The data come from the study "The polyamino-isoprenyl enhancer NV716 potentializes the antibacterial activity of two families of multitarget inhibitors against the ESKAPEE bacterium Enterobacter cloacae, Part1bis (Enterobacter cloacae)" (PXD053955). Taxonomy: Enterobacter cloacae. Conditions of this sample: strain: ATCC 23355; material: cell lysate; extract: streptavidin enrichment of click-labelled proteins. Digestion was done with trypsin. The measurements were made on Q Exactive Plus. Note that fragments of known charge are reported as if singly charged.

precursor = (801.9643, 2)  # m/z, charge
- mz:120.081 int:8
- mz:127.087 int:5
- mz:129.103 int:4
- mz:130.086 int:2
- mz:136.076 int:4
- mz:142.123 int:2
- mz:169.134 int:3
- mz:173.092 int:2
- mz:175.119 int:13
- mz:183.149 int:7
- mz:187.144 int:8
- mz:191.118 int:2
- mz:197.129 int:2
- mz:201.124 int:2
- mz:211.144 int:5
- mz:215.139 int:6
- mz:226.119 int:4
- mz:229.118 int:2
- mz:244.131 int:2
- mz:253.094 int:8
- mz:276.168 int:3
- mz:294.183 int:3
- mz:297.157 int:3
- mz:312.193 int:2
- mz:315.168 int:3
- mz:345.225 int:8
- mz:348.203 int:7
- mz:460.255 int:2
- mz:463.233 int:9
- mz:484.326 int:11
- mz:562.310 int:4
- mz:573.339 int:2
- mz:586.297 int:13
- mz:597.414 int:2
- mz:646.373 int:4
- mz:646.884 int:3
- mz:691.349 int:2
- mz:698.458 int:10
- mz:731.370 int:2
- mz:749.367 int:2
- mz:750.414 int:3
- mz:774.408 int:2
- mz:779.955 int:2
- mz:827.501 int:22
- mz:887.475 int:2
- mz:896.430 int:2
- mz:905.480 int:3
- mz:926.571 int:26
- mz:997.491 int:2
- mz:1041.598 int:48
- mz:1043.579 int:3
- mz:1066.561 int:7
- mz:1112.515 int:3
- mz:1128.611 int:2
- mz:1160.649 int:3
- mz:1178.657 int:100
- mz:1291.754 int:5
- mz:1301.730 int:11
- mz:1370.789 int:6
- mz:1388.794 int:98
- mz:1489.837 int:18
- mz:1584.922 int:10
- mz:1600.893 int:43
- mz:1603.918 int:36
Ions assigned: 175.119 (y1 +R); 484.326 (y4 +PLV); 597.414 (y5 +L); 698.458 (y6 +T); 827.501 (y7 +E); 926.571 (y8 +V); 1041.598 (y9 +D); 1178.657 (y10 +H); 646.373 (y11++ +L); 1388.794 (y12 +P); 1489.837 (y13 +T); 215.139 (b2 +IT); 312.193 (b3 +P); 905.480 (b8); 1160.649 (y10-H2O); 1370.789 (y12-H2O); 197.129 (b2-H2O); 294.183 (b3-H2O); 187.144 (a2); 183.149 (internal-PL-CO); 201.124 (internal-VE-CO); 211.144 (internal-PL); 229.118 (internal-VE); 253.094 (internal-HD); 348.203 (internal-PLH); 463.233 (internal-PLHD)
Top candidate: ITPLHDVETLPLVR
Match probability: 0.99
Modified residues: none | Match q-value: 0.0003 | Neutral mass: 1601.914 Da | Order taken from the database: P11-V13